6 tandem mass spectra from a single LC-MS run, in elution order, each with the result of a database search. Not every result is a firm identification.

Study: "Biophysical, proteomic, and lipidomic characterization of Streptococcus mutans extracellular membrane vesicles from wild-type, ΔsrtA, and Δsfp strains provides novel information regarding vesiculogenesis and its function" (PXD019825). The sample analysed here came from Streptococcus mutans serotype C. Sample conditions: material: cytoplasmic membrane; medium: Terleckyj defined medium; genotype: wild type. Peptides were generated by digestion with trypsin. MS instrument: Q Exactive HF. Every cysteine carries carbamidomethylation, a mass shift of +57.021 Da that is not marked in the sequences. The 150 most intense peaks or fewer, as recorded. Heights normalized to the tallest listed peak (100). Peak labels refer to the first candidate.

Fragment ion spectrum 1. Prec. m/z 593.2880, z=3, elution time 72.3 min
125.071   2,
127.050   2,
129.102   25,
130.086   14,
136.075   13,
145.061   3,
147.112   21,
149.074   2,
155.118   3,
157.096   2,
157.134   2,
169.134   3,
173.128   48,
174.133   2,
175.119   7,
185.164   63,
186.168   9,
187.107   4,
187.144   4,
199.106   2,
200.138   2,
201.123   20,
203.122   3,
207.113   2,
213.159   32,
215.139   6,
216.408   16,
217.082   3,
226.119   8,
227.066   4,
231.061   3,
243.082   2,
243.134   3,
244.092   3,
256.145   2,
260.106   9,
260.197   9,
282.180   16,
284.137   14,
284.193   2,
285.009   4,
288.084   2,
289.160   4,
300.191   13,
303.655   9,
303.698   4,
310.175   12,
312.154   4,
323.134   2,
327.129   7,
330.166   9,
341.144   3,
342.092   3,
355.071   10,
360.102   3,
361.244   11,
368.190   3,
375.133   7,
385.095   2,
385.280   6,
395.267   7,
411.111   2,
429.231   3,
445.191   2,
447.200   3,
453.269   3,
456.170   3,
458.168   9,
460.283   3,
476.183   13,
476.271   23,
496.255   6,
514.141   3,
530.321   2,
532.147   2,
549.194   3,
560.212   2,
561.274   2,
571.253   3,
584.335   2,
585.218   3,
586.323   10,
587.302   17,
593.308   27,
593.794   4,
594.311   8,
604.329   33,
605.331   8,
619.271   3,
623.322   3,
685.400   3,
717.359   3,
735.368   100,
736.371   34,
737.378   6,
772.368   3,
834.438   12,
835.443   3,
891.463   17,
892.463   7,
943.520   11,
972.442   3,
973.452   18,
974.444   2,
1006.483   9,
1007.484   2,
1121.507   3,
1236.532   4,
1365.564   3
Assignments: 147.112 (y1) | 260.197 (y2) | 361.244 (y3) | 476.271 (y4) | 604.329 (y5) | 735.368 (y6) | 368.190 (y6++) | 834.438 (y7) | 891.463 (y8) | 1006.483 (y9) | 1121.507 (y10) | 1236.532 (y11) | 213.159 (b2) | 300.191 (b3) | 772.368 (b7) | 129.102 (y1-H2O) | 130.086 (y1-NH3) | 586.323 (y5-H2O) | 587.302 (y5-NH3) | 717.359 (y6-H2O) | 282.180 (b3-H2O) | 395.267 (b4-H2O) | 185.164 (a2) | 157.096 (int. GV) | 173.128 (int. SI-CO) | 187.107 (int. VS) | 187.144 (int. TI-CO) | 201.123 (int. SI) | 215.139 (int. TI) | 217.082 (int. DT) | 231.061 (int. DD) | 243.134 (int. IE) | 244.092 (int. QD) | 260.106 (int. MQ) | 288.084 (int. DN[Deamidated]G) | 312.154 (int. SIE-H2O) | 330.166 (int. SIE) | 342.092 (int. EDD-H2O) | 360.102 (int. EDD) | 375.133 (int. MQD) | 429.231 (int. VSIE) | 445.191 (int. SIED) | 476.183 (int. MQDT) | 174.133 (int. SI-CO isotope) | 186.168 (a2 isotope) | 605.331 (y5 isotope) | 736.371 (y6 isotope) | 737.378 (y6 2nd isotope) | 835.443 (y7 isotope) | 892.463 (y8 isotope) | 1007.484 (y9 isotope)
Sequences that fit:
1. IVSIEDDN[Deamidated]GVMQDTIK: 99%

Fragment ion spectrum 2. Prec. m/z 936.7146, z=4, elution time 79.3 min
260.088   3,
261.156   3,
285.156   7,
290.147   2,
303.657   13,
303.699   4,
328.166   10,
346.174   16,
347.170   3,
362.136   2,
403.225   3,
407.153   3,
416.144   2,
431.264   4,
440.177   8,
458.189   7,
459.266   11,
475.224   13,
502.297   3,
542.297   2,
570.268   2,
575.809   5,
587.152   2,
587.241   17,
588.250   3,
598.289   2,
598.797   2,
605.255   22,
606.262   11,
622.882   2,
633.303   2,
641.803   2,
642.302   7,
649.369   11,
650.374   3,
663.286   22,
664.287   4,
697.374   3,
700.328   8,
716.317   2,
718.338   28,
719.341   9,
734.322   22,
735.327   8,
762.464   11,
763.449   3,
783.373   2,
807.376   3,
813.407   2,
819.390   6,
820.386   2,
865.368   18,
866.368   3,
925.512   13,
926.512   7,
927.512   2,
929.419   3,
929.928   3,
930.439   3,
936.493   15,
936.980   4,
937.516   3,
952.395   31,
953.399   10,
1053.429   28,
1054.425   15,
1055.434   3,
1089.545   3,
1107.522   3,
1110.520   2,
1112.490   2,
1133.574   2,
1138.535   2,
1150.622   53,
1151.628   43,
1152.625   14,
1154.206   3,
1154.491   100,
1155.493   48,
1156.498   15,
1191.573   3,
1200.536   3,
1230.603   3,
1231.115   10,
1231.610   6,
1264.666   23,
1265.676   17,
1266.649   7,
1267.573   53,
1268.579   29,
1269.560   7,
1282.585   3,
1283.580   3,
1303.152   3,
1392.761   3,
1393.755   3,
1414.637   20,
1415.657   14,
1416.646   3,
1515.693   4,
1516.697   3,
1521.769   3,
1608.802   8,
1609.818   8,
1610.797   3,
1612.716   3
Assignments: 290.147 (y2) | 403.225 (y3) | 502.297 (y4) | 649.369 (y5) | 762.464 (y6) | 925.512 (y7) | 1150.622 (y9) | 575.809 (y9++) | 1393.755 (y11) | 697.374 (y11++) | 1089.545 (y17++) | 1231.115 (y20++) | 1303.152 (y22++) | 1191.573 (y31+++) | 285.156 (b3) | 813.407 (b8) | 1138.535 (b11) | 598.289 (b12++) | 1282.585 (b13) | 641.803 (b13++) | 783.373 (b16++) | 929.419 (b18++) | 1133.574 (y9-NH3) | 633.303 (b13-NH3++) | 1230.603 (b23-H2O++) | 642.302 (b13++ isotope) | 650.374 (y5 isotope) | 926.512 (y7 isotope) | 927.512 (y7 2nd isotope) | 929.928 (b18++ isotope) | 1151.628 (y9 isotope) | 1152.625 (y9 2nd isotope) | 1231.610 (y20++ isotope) | 1283.580 (b13 isotope)
Sequences that fit:
1. AVNEGDKVSTHGSPVSYEYISEKN[Deamidated]PQYLFVLDR with an M+1 precursor: 60%
2. AVNEGDKVSTHGSPVSYEYISEKNPQYLFVLDR with an M+2 precursor: 25%
The extra dalton could be deamidation or an isotope peak.

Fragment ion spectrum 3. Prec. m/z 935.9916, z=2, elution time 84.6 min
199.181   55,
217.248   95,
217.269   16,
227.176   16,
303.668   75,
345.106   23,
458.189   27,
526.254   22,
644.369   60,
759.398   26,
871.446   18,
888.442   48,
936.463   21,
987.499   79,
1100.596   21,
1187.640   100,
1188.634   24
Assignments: 644.369 (y6) | 759.398 (y7) | 888.442 (y8) | 987.499 (y9) | 1100.596 (y10) | 1187.640 (y11) | 227.176 (b2) | 199.181 (a2) | 345.106 (int. DDN) | 458.189 (int. IDDN) | 1188.634 (y11 isotope)
Sequences that fit:
1. IIDDNLSLVEN[Deamidated]AQNLAK: 75%
2. IIDDNLSLVENAQN[Deamidated]LAK: 10%
Too few site-determining ions to place the modification firmly.

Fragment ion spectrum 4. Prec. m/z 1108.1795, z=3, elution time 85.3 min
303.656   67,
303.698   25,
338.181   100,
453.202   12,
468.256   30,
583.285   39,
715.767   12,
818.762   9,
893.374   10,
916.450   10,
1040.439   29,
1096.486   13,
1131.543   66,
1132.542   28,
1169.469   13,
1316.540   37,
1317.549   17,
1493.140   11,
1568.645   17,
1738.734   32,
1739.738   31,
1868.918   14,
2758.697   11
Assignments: 338.181 (y2) | 453.202 (y3) | 893.374 (y7) | 1040.439 (y8) | 1169.469 (y9) | 1316.540 (y10) | 1568.645 (y12) | 1738.734 (y14) | 468.256 (b4) | 583.285 (b5) | 916.450 (b8) | 1131.543 (b10) | 1868.918 (b17) | 1132.542 (b10 isotope) | 1317.549 (y10 isotope) | 1739.738 (y14 isotope)
Sequences that fit:
1. RVPDDAYVTNPNQLGIDHFEFNNPDDYR with an M+1 precursor: 75%
2. RVPDDAYVTNPN[Deamidated]QLGIDHFEFNNPDDYR: 10%
The extra dalton could be deamidation or an isotope peak.

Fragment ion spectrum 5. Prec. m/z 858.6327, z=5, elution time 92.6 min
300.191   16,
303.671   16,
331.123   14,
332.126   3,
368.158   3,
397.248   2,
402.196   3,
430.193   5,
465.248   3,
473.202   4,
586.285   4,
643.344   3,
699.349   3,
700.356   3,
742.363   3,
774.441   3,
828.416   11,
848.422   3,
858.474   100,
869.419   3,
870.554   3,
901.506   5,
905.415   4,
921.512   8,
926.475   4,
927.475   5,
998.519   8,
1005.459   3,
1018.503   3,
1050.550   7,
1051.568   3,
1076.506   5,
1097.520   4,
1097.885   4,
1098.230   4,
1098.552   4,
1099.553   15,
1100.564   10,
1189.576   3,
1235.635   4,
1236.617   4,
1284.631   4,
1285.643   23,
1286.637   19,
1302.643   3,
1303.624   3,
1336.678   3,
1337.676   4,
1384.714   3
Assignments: 774.441 (y6) | 921.512 (y7) | 1050.550 (y8) | 1235.635 (y10) | 1336.678 (y11) | 300.191 (b3) | 848.422 (y14-NH3++) | 1337.676 (y11 isotope)
Sequences that fit:
1. SLVISEQQLGTSEIVVLHHTDCGAQTFTNAEFTEQLKR with an M+2 precursor: 40%
2. SLVISEQ[Deamidated]QLGTSEIVVLHHTDCGAQTFTNAEFTEQLKR with an M+1 precursor: 5%
3. SLVISEQQ[Deamidated]LGTSEIVVLHHTDCGAQTFTNAEFTEQLKR with an M+1 precursor: 5%
The extra dalton could be deamidation or an isotope peak.

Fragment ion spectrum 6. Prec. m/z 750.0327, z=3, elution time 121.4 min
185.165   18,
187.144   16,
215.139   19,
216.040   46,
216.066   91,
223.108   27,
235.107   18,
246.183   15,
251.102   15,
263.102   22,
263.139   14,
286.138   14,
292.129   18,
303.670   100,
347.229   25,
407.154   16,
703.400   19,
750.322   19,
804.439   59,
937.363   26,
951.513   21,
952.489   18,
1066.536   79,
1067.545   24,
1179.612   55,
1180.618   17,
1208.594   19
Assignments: 246.183 (y2) | 347.229 (y3) | 703.400 (y6) | 804.439 (y7) | 951.513 (y8) | 1066.536 (y9) | 1179.612 (y10) | 263.102 (b2) | 937.363 (b8-H2O) | 235.107 (a2) | 187.144 (int. TI-CO) | 215.139 (int. TI) | 292.129 (int. YQ) | 407.154 (int. DYQ) | 1067.545 (y9 isotope) | 1180.618 (y10 isotope)
Sequences that fit:
1. FDYQDGQTILDFTENITVK with an M+1 precursor: 90%